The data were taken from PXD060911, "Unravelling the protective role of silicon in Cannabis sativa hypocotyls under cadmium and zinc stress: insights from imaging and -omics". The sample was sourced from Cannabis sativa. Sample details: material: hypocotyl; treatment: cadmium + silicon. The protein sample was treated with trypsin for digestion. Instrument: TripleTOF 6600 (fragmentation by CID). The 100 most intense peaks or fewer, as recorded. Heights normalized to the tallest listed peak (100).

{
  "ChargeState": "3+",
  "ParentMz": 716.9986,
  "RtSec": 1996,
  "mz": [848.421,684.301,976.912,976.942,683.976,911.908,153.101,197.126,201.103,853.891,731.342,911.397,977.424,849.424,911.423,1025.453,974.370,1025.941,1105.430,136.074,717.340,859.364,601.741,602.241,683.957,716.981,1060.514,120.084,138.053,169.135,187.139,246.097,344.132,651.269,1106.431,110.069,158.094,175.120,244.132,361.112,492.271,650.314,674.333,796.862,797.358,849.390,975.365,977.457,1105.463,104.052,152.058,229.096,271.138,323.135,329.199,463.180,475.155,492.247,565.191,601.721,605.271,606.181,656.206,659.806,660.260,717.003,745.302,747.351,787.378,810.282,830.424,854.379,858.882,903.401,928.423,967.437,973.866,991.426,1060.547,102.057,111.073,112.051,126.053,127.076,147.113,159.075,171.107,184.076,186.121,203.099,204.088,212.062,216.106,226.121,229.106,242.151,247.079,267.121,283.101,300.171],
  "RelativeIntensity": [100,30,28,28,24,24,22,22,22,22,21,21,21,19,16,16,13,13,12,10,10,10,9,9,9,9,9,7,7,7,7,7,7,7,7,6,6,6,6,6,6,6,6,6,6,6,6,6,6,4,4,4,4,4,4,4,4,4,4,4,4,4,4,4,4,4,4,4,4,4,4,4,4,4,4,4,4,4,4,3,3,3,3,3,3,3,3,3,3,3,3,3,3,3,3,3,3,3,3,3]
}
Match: VPMDNMNMRPDPTTGYPGR 99%
Modifications: none
Chemical formula: C89H141N27O29S3
Theoretical neutral mass: 2147.9551 Da
Mass error: +8.8 ppm
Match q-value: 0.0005
Precursor neutral mass: 2147.974 Da
Annotation: y1 +R 175.120, y3 +PG 329.199, y4 +Y 492.247, y6 +TG 650.314, y8 +PT 848.421, y10 +PD 1060.514, y12++ +MR 674.333, y13++ +N 731.342, y14++ +M 796.862, y15++ +N 853.891, y16++ +D 911.397, y17++ +M 976.912, y18++ +P 1025.453, b2 +VP 197.126, b11++ 651.269, y1-NH3 158.094, y8-H2O 830.424, a2 169.135, a3 300.171, int MDN 361.112, int DNMN 475.155, immonium M 104.052, immonium Y 136.074, y14++ isotope 797.358, y8 isotope 849.424